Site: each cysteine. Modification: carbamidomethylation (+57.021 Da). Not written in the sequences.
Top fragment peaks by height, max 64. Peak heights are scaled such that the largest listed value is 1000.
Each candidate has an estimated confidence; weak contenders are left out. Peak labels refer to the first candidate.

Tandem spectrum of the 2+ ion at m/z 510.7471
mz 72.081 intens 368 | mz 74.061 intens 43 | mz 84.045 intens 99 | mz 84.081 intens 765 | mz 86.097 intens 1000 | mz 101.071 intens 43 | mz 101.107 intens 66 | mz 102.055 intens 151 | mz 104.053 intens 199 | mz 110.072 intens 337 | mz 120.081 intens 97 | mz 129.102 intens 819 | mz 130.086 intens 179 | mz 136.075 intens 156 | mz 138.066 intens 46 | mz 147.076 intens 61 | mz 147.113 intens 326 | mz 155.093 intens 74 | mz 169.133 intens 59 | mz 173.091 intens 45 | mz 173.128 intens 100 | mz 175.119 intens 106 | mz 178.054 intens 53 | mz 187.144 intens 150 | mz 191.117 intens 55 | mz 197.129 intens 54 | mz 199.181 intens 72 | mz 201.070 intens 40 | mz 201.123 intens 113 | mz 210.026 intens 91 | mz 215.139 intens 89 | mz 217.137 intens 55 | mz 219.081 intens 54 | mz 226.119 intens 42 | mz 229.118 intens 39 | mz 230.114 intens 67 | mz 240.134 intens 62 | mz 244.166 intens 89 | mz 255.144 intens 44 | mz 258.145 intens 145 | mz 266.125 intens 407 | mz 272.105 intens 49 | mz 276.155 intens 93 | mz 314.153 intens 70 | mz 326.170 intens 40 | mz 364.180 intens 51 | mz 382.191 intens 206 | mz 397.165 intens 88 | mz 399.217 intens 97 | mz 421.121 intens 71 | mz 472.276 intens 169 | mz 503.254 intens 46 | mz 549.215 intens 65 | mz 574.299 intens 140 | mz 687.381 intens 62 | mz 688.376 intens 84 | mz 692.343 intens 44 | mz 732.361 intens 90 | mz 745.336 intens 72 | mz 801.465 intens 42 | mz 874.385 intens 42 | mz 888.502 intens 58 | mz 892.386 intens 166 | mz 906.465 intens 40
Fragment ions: 147.113 -> y(1) +K | 276.155 -> y(2) +E | 472.276 -> y(4) +PV | 732.361 -> y(6) +ME | 892.386 -> y(7) +C | 549.215 -> b(4) | 745.336 -> b(6) +PV | 874.385 -> b(7) +E | 129.102 -> y(1)-H2O | 130.086 -> y(1)-NH3 | 258.145 -> y(2)-H2O | 272.105 -> b(2)-NH3 | 101.107 -> a(1) | 326.170 -> int EPV | 421.121 -> int CME | 72.081 -> immonium V | 84.045 -> immonium E-H2O | 84.081 -> immonium K-NH3 | 102.055 -> immonium E | 104.053 -> immonium M
Top candidate: KCMEPVEK (prob. 99%)
Error: +1.6 ppm | Explained intensity: 45% | Cleavages seen: 5 of 7 | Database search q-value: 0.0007

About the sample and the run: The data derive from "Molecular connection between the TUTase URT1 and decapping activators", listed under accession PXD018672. This one is from Arabidopsis thaliana. Anti-myc or anti-GFP magnetic bead IP from flower extracts, formaldehyde crosslinking in some; trypsin digestion; nanoLC-MS/MS on Q Exactive+ or TripleTOF 5600; spectral count quantification. Peptides were produced with trypsin as the protease.